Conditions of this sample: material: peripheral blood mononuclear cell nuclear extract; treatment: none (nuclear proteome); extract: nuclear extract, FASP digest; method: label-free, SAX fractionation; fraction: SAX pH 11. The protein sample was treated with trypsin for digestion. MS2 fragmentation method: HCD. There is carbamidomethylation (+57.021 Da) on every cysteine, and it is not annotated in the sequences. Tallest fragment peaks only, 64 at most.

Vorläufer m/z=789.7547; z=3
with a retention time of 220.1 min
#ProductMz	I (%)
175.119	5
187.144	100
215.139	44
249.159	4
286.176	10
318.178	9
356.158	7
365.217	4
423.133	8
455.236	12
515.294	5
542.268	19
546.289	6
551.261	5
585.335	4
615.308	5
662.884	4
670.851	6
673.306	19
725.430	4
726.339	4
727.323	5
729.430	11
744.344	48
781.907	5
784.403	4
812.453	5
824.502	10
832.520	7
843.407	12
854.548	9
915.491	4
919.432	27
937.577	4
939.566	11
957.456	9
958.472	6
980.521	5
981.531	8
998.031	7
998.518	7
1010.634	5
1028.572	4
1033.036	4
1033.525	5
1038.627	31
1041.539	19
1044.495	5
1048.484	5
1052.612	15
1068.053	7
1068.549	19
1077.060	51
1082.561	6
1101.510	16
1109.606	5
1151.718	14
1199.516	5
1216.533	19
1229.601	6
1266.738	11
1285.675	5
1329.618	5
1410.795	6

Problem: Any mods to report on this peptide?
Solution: No, there is none to report.

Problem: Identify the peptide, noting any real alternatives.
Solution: {"TLASSLRPIVIDGSNVAMSHGNK": "very strong"}

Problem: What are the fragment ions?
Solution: 318.178 = y3, 455.236 = y4, 542.268 = y5, 673.306 = y6, 744.344 = y7, 843.407 = y8, 957.456 = y9, 1044.495 = y10, 1101.510 = y11, 551.261 = y11++, 1216.533 = y12, 1329.618 = y13, 998.031 = y19++, 1041.539 = y20++, 1077.060 = y21++, 215.139 = b2, 286.176 = b3, 729.430 = b7, 365.217 = b7++, 939.566 = b9, 1038.627 = b10, 1151.718 = b11, 1266.738 = b12, 1410.795 = b14, 812.453 = b16++, 726.339 = y7-H2O, 727.323 = y7-NH3, 1199.516 = y12-NH3, 1033.036 = y20-NH3++, 1068.053 = y21-H2O++, 1068.549 = y21-NH3++, 187.144 = a2, 1010.634 = a10

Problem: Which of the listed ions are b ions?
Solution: b2, b3, b7, b9, b10, b11, b12, b14 and b16.

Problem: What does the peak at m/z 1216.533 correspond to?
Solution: mz=1216.533; ion=y12; description=the last 12 residues (DGSNVAMSHGNK), charge 1+

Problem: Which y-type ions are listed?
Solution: y3, y4, y5, y6, y7, y8, y9, y10, y11, y12, y13, y19, y20 and y21.

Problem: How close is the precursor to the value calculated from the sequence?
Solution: Referenced to the computed m/z of 789.7532, the error is +2.0 ppm.